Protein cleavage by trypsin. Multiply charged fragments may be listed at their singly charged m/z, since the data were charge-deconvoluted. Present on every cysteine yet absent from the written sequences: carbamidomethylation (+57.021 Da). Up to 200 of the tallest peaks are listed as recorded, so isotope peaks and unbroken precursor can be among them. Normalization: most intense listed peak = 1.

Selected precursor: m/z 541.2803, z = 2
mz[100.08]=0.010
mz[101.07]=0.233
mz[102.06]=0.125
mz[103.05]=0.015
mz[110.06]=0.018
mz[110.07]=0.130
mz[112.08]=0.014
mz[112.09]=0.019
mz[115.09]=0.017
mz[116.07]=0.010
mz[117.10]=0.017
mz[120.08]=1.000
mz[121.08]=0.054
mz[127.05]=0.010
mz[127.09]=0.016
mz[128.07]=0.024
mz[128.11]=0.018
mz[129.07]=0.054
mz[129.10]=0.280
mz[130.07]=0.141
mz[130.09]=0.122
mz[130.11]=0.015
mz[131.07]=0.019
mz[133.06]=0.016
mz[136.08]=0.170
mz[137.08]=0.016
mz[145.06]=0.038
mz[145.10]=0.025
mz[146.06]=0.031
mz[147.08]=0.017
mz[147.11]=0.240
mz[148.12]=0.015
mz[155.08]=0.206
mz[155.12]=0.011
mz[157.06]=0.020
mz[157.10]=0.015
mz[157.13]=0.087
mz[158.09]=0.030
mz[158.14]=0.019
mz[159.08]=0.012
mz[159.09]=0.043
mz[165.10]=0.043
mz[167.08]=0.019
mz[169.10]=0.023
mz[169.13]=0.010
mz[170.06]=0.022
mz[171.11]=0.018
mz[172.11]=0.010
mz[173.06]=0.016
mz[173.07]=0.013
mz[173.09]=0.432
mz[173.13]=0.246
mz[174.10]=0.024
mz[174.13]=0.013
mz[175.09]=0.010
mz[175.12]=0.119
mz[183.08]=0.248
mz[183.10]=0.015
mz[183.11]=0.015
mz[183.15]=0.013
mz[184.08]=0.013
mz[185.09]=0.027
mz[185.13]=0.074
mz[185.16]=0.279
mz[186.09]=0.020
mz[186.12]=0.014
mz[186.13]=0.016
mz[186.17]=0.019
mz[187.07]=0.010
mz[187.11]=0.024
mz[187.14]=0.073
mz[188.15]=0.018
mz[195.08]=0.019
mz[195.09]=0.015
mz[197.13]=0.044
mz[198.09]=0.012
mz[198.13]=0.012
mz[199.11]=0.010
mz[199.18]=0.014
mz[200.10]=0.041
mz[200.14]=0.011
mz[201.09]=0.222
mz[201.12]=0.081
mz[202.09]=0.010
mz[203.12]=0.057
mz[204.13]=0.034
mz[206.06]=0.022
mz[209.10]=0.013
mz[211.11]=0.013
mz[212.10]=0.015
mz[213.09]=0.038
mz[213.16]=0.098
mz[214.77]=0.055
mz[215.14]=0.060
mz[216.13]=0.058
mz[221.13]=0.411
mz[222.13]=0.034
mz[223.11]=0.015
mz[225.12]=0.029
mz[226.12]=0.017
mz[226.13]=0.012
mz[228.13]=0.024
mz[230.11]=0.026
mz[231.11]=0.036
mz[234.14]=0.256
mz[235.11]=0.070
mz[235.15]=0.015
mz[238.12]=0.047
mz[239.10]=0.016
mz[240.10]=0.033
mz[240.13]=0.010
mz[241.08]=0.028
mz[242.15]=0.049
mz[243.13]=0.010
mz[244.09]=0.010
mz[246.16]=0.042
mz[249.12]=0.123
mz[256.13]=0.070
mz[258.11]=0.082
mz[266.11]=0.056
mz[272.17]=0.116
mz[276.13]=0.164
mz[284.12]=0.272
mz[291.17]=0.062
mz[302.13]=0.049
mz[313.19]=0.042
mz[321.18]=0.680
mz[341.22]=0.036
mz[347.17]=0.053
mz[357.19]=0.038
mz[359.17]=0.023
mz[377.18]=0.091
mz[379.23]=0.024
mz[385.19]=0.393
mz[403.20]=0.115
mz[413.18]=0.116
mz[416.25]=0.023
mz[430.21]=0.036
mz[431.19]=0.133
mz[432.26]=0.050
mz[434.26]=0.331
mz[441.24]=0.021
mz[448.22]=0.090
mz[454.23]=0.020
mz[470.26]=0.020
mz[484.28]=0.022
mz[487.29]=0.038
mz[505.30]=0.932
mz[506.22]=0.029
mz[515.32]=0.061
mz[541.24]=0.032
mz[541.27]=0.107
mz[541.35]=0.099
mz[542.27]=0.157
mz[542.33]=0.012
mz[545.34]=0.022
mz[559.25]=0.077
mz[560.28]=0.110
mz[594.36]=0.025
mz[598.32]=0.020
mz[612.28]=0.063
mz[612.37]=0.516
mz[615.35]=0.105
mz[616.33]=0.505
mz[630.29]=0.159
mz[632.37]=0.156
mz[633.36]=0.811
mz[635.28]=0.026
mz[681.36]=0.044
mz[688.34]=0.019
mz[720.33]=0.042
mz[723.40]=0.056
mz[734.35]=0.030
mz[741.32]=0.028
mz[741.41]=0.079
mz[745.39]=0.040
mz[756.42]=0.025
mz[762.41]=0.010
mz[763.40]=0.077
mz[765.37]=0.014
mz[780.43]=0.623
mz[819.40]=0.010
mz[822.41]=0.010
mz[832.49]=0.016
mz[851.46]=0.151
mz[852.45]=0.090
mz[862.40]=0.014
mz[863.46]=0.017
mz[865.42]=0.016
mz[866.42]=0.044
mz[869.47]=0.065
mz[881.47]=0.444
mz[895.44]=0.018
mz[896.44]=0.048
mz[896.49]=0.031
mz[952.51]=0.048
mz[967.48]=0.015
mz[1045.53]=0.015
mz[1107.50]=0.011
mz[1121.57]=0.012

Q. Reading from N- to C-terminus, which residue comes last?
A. Lysine (K)

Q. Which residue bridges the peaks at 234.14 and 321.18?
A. The separation is 87.04, consistent with serine (S) at residue mass 87.03.

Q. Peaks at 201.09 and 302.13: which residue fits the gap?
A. It works out to 101.04, which fits threonine (T) (residue mass 101.05).

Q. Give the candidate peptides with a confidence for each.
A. EATFQALSSK
Probability correct: 99%

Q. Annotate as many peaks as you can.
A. y1+ (147.11), y2+ (234.14), y3+ (321.18), y4+ (434.26), y5+ (505.30), y6+ (633.36), y7+ (780.43), y8+ (881.47), y8++ (441.24), y9+ (952.51), b2+ (201.09), b3+ (302.13), y1-H2O+ (129.10), y1-NH3+ (130.09), y2-H2O+ (216.13), y4-H2O+ (416.25), y5-H2O+ (487.29), y6-H2O+ (615.35), y6-NH3+ (616.33), y7-H2O+ (762.41), y7-NH3+ (763.40), y8-H2O+ (863.46), b2-H2O+ (183.08), b3-H2O+ (284.12), b4-H2O+ (431.19), b5-H2O+ (559.25), b6-H2O+ (630.29), a1+ (102.06), a2+ (173.09), internal-AL-CO (157.13), internal-QA-CO (172.11), internal-LS-CO (173.13), internal-LS-H2O (183.11), internal-AL (185.13), internal-QA (200.10), internal-LS (201.12), internal-TF-CO (221.13), internal-TF-H2O (231.11), internal-TF (249.12), internal-FQ (276.13), internal-QAL (313.19), internal-FQA (347.17), internal-TFQ-H2O (359.17), internal-TFQ (377.18), internal-ATFQ (448.22), imm Q (101.07), imm F (120.08), imm F isotope (121.08), y1-H2O+ isotope (130.11), y1+ isotope (148.12), internal-AL-CO isotope (158.14), a2+ isotope (174.10), internal-LS-CO isotope (174.13), b2+ isotope (202.09), internal-TF-CO isotope (222.13), y2+ isotope (235.15)

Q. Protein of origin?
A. TIP41-like protein (LOC104225213, A0A1U7WLY9, Nicotiana sylvestris), residues 245 to 254; the same sequence is also encoded elsewhere (other genes: 2).